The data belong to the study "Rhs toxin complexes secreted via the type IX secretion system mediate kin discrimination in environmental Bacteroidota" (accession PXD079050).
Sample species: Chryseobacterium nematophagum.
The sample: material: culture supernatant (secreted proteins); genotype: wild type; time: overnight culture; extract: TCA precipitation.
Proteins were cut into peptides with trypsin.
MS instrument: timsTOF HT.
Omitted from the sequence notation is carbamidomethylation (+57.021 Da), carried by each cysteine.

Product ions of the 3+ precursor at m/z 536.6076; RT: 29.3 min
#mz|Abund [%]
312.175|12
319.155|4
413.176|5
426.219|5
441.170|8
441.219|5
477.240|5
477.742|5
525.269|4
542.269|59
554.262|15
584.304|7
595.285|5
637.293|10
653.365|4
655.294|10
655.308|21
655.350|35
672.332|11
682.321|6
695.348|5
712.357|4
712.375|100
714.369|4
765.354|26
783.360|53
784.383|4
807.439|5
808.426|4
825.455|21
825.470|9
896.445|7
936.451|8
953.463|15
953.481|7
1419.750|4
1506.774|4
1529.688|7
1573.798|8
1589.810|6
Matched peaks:
312.18  y2
441.22  y3
542.27  y4
655.35  y5
712.38  y6
825.46  y7
1419.75  y12
1506.77  y13
441.17  b4
554.26  b5
655.31  b6
783.36  b7
896.45  b8
953.46  b9
477.24  b9^2
584.30  b11^2
695.35  y6-NH3
807.44  y7-H2O
808.43  y7-NH3
637.29  b6-H2O
319.16  b6-H2O^2
765.35  b7-H2O
936.45  b9-NH3
525.27  b10-NH3^2
413.18  a4
477.74  b9^2 M+1
Suggested sequence: TSDHLTQLGLTEHR [99%]
Formula: C67H110N22O24 | Error: -3.3 ppm | Matched intensity: 83% | Specificity: one end was not made by the enzyme | Residues the ladder does not order: D3-H4, H13-R14